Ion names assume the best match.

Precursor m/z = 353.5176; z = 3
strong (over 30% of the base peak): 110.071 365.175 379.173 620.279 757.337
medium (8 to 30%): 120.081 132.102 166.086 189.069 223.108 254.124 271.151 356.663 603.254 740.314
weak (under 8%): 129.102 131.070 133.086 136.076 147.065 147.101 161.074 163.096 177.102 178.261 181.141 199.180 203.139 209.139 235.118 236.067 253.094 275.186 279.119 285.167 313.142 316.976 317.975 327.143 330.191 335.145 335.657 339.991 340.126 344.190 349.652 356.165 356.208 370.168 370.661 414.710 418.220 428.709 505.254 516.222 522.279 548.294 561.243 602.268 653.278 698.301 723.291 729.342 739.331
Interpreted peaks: 132.102 y1 +L, 203.139 y2 +A, 271.151 b2 +NR, 418.220 b3 +F, 505.254 b4 +S, 620.279 b5 +D, 757.337 b6 +H, 379.173 b6++, 428.709 b7++ +V, 254.124 b2-NH3, 602.268 b5-H2O, 603.254 b5-NH3, 739.331 b6-H2O, 740.314 b6-NH3, 370.168 b6-H2O++, 370.661 b6-NH3++, 729.342 a6, 253.094 internal-DH, 340.126 internal-SDH, 110.071 imm(H), 120.081 imm(F)
Putative peptide: NRFSDHVAL
Posterior probability: 99%
Close rivals: none found
Chemical formula: C46H71N15O14
Error: +0.5 ppm
Explained intensity: 62%
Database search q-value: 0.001
Protein match: ATP-dependent RNA helicase A (DHX9, Q08211)
Position in protein: 910-918
Organism: Homo sapiens
Observed mass: 1057.531 Da

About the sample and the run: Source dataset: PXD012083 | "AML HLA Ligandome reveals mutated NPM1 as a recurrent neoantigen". The sample was obtained from Homo sapiens. The sample: clinical group: acute myeloid leukemia; extract: HLA-bound peptides (immunoprecipitation). The peptides were not produced by a protease digestion step. Fragment ions were generated by HCD.